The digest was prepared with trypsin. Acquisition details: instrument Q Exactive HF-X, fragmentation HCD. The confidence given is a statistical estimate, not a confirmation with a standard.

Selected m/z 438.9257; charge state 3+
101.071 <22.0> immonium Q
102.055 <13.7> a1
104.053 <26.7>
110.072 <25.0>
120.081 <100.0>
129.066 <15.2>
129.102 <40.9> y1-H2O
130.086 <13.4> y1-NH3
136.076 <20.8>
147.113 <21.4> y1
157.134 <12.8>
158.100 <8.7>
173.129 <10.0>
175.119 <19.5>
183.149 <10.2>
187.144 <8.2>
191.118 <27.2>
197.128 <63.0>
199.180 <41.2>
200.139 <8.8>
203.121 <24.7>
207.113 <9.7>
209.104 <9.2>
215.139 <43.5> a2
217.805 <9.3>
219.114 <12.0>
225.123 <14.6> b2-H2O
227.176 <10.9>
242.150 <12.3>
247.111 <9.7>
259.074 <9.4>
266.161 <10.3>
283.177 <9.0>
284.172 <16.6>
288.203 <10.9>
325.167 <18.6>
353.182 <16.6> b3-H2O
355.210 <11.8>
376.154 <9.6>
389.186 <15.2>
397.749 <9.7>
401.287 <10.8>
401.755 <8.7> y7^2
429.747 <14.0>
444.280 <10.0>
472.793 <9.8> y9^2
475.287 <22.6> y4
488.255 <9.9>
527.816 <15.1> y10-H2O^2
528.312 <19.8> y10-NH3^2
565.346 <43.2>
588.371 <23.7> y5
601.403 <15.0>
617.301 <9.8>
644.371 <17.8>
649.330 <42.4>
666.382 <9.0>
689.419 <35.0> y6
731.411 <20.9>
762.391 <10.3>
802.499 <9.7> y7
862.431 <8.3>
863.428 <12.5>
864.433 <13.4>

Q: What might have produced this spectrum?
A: {"EIQAALTLAKEK": "very high, 99%"}

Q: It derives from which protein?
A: 3-hydroxyacyl-CoA dehydrogenase type-2 (Hsd17b10, O08756), residues 70 to 81.

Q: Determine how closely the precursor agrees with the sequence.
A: We calculate m/z 438.9258, so the error is -0.1 ppm.

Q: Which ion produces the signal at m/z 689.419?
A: That peak, m/z 689.419, is y6: the last 6 residues (TLAKEK), charge 1+.

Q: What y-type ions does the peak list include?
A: y1, y4, y5, y6, y7 and y9.